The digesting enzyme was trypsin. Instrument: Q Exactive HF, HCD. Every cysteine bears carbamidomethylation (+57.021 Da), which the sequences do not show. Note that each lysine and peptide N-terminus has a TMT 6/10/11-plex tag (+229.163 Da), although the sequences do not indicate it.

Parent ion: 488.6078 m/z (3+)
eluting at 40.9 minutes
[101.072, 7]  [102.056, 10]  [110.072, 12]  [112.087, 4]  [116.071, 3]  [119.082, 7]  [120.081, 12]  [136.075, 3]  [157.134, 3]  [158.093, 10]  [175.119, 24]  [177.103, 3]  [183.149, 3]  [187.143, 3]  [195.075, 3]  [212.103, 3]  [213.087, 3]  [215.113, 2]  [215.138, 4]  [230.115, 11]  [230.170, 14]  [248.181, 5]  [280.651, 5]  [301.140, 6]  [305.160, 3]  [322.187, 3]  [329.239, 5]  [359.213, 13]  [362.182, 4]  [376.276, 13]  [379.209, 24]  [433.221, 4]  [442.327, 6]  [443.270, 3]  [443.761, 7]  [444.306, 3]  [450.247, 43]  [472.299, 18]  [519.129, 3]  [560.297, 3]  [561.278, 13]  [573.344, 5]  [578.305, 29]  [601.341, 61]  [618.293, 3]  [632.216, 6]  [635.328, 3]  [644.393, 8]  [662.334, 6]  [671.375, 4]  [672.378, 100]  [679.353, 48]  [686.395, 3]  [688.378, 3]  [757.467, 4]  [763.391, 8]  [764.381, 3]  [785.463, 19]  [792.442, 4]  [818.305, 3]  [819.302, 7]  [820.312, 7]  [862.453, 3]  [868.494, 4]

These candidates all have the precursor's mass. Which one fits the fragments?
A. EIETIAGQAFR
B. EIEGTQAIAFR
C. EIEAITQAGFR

Result: C, EIEAITQAGFR. Looking at matched b and y ions, we get 6 for A, 5 for B and 12 for C.

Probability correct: 99%
Matched peaks:
175.119  y1
322.187  y2
379.209  y3
450.247  y4
578.305  y5
679.353  y6
792.442  y7
359.213  b1
472.299  b2
601.341  b3
672.378  b4
785.463  b5
158.093  y1-NH3
305.160  y2-NH3
362.182  y3-NH3
433.221  y4-NH3
561.278  y5-NH3
868.494  b6-H2O
444.306  a2
573.344  a3
757.467  a5
187.143  IT-CO internal
212.103  TQ-H2O internal
215.138  IT internal
230.115  TQ internal
101.072  Q immonium
102.056  E immonium
112.087  R-NH3 immonium
120.081  F immonium
230.170  cleaved tag